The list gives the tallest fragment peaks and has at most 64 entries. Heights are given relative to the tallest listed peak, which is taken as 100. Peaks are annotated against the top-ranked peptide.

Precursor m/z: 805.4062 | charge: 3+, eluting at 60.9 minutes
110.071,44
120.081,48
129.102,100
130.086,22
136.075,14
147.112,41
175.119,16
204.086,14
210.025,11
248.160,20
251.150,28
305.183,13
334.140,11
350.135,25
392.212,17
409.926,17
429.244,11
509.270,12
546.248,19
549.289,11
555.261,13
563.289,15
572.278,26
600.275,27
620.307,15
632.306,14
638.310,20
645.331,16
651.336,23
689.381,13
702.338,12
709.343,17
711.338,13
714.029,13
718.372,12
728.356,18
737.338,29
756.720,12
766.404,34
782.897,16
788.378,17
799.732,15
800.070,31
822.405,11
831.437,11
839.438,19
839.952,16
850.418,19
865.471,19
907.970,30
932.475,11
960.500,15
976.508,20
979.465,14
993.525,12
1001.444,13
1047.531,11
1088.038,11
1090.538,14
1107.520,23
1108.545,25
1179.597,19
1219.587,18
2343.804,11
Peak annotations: none
Suggested sequence: not identified
Neutral mass: 2413.197 Da

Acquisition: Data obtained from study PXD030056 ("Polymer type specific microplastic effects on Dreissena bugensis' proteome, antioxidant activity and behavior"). The sample originates from Dreissena rostriformis bugensis. Quagga mussels (Dreissena bugensis) were exposed for nine days to microplastic particles of polyamide, polyethylene terephthalate, polystyrene or polylactic acid, or to ground mussel shell as a natural particle control. Behaviour, antioxidant enzyme activity and the digestive gland proteome were compared between exposure groups. Sample conditions: material: digestive gland. Proteolysis: trypsin. MS/MS acquired on Q Exactive HF-X.